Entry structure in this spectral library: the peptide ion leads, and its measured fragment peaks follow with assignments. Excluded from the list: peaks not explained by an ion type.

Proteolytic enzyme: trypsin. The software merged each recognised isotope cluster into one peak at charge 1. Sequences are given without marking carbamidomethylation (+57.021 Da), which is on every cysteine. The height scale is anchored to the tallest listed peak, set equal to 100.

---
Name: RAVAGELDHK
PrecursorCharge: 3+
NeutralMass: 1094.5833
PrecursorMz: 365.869
mz_values: [102.055, 110.071, 112.087, 129.102, 130.086, 147.113, 191.100, 228.146, 253.093, 266.160, 284.172, 299.219, 327.213, 398.250, 399.195, 455.269, 512.282, 584.312, 698.347]
intensity_values: [19, 20, 7, 63, 42, 100, 26, 14, 8, 10, 22, 13, 47, 19, 11, 32, 13, 21, 10]
label: ["imm E", "imm H", "imm R-NH3", "y1-H2O", "y1-NH3", "y1", "y3-H2O^2", "b2", "internal DH", "y2-H2O", "y2", "a3", "b3", "b4", "y3", "b5", "y4", "b6", "y6"]
Conf.: almost certain, 99%

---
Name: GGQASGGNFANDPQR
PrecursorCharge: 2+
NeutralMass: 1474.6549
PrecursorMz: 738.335
mz_values: [101.071, 115.050, 175.119, 215.114, 243.108, 314.145, 384.151, 400.230, 515.260, 629.302, 700.339, 847.403, 961.445, 1018.472, 1145.489, 1162.522, 1233.559]
intensity_values: [26, 12, 12, 6, 42, 12, 6, 100, 10, 16, 28, 22, 8, 23, 6, 71, 30]
label: ["imm Q", "b2", "y1", "a3", "b3", "b4", "b5-NH3", "y3", "y4", "y5", "y6", "y7", "y8", "y9", "y11-NH3", "y11", "y12"]
Conf.: almost certain, 99%

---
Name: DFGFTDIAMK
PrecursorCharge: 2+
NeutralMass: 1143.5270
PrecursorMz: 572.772
mz_values: [120.081, 129.102, 130.086, 147.113, 177.102, 205.098, 235.107, 263.102, 278.153, 320.124, 349.191, 678.353, 825.409, 882.438]
intensity_values: [95, 36, 21, 37, 40, 14, 100, 18, 9, 13, 12, 15, 10, 50]
label: ["imm F", "y1-H2O", "y1-NH3", "y1", "internal FG-CO", "internal FG", "a2", "b2", "y2", "b3", "y3", "y6", "y7", "y8"]
Conf.: almost certain, 99%

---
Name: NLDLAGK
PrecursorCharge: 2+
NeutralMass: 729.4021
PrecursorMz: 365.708
mz_values: [129.102, 130.086, 147.113, 200.139, 242.150, 257.160, 258.144, 275.172, 388.255, 503.282]
intensity_values: [62, 21, 35, 73, 12, 15, 24, 12, 9, 100]
label: ["y1-H2O", "y1-NH3", "y1", "a2", "internal LAG", "y3-H2O", "y3-NH3", "y3", "y4", "y5"]
Conf.: almost certain, 98%